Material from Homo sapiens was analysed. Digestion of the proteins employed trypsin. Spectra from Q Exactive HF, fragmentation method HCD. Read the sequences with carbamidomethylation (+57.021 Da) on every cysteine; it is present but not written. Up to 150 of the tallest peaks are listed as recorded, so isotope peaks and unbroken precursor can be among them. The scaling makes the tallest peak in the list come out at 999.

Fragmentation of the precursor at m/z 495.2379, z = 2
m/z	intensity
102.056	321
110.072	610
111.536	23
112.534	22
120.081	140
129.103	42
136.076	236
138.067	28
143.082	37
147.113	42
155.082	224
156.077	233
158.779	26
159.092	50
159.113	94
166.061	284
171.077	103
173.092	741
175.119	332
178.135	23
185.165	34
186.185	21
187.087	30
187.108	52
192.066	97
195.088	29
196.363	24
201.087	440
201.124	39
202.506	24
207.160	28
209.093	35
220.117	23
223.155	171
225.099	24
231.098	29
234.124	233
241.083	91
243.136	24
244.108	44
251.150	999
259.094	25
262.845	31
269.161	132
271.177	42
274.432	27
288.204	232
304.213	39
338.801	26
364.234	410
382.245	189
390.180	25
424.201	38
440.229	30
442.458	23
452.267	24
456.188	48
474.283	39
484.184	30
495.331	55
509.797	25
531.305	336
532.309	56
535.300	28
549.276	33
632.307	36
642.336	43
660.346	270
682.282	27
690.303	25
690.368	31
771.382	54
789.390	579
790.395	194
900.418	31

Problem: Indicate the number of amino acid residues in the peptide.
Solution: Peptide length = 8 residues.

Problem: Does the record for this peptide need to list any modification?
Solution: Nope.

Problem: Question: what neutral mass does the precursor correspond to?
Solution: 988.461 Da, the result of (m/z minus 1.00728) times 2.

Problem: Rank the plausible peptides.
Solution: AEEEGWIR
How sure: 99%

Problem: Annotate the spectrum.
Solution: imm(E) = 102.056; imm(W) = 159.092; a2 = 173.092; y1 = 175.119; b2 = 201.087; y2-NH3 = 271.177; y2 = 288.204; y3 = 474.283; y4 = 531.305; y4+i = 532.309; y5-H2O = 642.336; y5 = 660.346; y6-H2O = 771.382; y6 = 789.390; y6+i = 790.395; y7-H2O = 900.418

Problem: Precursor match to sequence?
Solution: Since the calculated m/z is 495.2380, the error works out to -0.2 ppm.

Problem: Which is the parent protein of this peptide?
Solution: Spectrin beta chain, non-erythrocytic 1 (SPTBN1, Q01082), residues 648 to 655; the same sequence is also encoded elsewhere (other genes: 1).

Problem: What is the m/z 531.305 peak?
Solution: m/z 531.305 represents y4, namely the last 4 residues (GWIR), charge 1+.